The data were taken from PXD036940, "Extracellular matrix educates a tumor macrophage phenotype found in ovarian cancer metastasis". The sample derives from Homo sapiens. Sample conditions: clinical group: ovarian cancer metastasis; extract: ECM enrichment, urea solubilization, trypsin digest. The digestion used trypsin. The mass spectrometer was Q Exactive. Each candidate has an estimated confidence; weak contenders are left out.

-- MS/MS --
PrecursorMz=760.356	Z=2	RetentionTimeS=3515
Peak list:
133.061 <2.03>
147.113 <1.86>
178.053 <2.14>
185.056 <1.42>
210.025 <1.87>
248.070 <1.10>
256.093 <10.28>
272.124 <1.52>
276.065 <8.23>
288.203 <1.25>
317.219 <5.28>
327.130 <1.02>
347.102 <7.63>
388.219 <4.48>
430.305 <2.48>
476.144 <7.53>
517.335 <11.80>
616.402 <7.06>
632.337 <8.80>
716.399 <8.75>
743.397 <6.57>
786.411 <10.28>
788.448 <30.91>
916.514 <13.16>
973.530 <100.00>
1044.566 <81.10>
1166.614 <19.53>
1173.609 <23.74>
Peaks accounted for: 147.113: y1 +K, 317.219: y3 +GI, 430.305: y4 +I, 517.335: y5 +S, 616.402: y6 +V, 788.448: y8 +GD, 916.514: y9 +Q, 973.530: y10 +G, 1044.566: y11 +A, 1173.609: y12 +E, 276.065: b2 +DC(+57.02), 347.102: b3 +A, 476.144: b4 +E, 248.070: a2, 272.124: int. AEA
Interpretation: DC(+57.02)AEAGQGDVSIGIK, 0.99
Modified residues: carbamidomethylation on C2; Theoretical neutral mass: 1518.6984 Da; Intensity explained: 79%; Backbone bonds with an ion: 11 of 14; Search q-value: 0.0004; Measured neutral mass: 1518.697 Da; Residues the ladder does not order: D1-C2, G8-D9, G13-I14